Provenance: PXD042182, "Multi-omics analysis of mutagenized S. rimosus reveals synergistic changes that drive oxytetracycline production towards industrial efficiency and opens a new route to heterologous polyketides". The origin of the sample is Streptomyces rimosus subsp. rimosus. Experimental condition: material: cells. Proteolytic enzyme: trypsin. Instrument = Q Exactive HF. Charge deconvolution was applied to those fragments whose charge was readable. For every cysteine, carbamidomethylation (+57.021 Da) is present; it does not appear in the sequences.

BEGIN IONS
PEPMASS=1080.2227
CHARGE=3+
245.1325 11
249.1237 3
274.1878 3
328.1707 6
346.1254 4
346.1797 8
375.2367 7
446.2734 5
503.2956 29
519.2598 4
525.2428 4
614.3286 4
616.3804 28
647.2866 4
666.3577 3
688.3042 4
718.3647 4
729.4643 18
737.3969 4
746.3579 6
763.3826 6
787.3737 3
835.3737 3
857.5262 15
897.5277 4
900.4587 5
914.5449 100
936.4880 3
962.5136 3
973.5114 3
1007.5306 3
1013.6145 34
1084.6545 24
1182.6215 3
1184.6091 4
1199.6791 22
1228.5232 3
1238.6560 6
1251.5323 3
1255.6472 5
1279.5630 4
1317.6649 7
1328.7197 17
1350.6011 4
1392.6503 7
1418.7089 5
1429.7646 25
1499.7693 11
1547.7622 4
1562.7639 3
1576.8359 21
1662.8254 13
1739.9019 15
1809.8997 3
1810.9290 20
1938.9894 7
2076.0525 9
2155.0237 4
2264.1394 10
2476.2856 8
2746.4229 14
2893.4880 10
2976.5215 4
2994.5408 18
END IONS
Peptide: LMTFGNVLVTSHQAYFTEDAVGQIIGATVR
Reliability: 99%
Other candidates: none
Modified residues: none; Formula: C145H228N38O44S; Calculated mass: 3237.6492 Da; Precursor mass error: -0.9 ppm; Explained intensity: 83%; Bond coverage: 23 of 29; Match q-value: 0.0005; Observed mass: 3237.646 Da; Residues the ladder does not order: L1-M2, G5-V7, L8-V9, T10-S11, V29-R30
Ions assigned:
y2 274.1878
y3 375.2367
y4 446.2734
y5 503.2956
y6 616.3804
y7 729.4643
y8 857.5262
y9 914.5449
y10 1013.6145
y11 1084.6545
y12 1199.6791
y13 1328.7197
y14 1429.7646
y15 1576.8359
y16 1739.9019
y17 1810.9290
y18 1938.9894
y19 2076.0525
y21 2264.1394
y23 2476.2856
y23²⁺ 1238.6560
y26 2746.4229
y27 2893.4880
y28 2994.5408
b2 245.1325
b3 346.1797
b7 763.3826
b14 1499.7693
b15 1662.8254
b16 1809.8997
b19 2155.0237
y28-H2O 2976.5215
b3-H2O 328.1707
b6-NH3 647.2866
b7-NH3 746.3579
int TF 249.1237
int TED 346.1254